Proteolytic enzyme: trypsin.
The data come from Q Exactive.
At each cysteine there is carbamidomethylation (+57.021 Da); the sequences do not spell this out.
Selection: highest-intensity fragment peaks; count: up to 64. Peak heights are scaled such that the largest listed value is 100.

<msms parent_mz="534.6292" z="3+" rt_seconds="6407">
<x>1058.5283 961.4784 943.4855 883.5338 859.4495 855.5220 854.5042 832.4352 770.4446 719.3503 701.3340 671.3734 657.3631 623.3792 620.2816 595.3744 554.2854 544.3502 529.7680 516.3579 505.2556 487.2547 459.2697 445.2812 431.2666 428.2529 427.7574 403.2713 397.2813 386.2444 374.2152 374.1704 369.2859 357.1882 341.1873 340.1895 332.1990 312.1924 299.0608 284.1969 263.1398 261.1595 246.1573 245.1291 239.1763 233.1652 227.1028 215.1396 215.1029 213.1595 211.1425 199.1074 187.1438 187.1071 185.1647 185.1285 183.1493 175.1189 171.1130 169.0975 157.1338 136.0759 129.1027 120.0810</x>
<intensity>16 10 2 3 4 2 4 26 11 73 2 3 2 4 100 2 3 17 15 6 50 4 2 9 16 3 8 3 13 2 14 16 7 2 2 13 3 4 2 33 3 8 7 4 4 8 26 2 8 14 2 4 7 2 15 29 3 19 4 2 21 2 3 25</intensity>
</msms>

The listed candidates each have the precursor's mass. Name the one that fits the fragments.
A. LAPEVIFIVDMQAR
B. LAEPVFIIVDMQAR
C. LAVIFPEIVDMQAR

Final answer: C, LAVIFPEIVDMQAR.

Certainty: firm, 99%
Matched peaks: 620.2816: y5 | 719.3503: y6 | 505.2556: y4 | 284.1969: b3 | 185.1285: b2 | 227.1028: internal PE | 832.4352: y7 | 120.0810: imm F | 157.1338: a2 | 175.1189: y1 | 544.3502: b5 | 1058.5283: y9 | 431.2666: internal AVIF | 374.1704: internal FPE | 529.7680: y9(2+) | 185.1647: internal VI-CO | 374.2152: y3 | 213.1595: internal VI | 340.1895: internal PEI | 397.2813: b4 | 770.4446: b7 | 961.4784: y8 | 215.1029: internal VD | 261.1595: internal IF | 233.1652: internal IF-CO | 246.1573: y2 | 369.2859: a4 | 516.3579: a5 | 487.2547: internal IFPE | 199.1074: internal PE-CO | 171.1130: internal AV | 245.1291: internal FP | 554.2854: internal PEIVD | 883.5338: b8 | 357.1882: y3-NH3 | 701.3340: y6-H2O | 187.1071: internal VD-CO